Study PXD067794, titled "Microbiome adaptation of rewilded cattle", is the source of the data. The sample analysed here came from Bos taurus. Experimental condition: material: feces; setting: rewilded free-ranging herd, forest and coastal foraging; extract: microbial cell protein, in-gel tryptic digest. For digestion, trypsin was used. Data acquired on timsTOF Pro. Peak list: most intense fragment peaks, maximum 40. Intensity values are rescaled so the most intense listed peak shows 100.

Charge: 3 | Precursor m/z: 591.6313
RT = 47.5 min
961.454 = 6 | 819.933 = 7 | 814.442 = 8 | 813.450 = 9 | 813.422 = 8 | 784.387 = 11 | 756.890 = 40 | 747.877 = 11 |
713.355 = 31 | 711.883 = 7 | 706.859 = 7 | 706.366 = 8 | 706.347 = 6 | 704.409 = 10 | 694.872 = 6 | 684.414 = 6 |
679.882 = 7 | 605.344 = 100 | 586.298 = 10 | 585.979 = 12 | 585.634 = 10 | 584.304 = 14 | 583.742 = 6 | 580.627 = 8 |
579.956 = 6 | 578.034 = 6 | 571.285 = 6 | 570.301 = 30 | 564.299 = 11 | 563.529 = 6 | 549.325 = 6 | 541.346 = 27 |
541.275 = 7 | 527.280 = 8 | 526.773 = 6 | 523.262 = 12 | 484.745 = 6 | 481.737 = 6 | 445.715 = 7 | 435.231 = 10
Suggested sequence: M(ox)LTAEEKAAVTAFW(kyn)GK (prob. 0.35); else something unlisted (prob. 0.65)
Measured neutral mass: 1771.872 Da
Labelled peaks: 445.715 -> b8++, 523.262 -> y4-H2O+, 541.275 -> y4+, 570.301 -> precursor-CH4SO+++, 585.634 -> precursor-H2O+++, 706.366 -> y13++, 713.355 -> y6+, 747.877 -> y14-H2O++, 756.890 -> y14++, 813.422 -> y15++, 961.454 -> b9+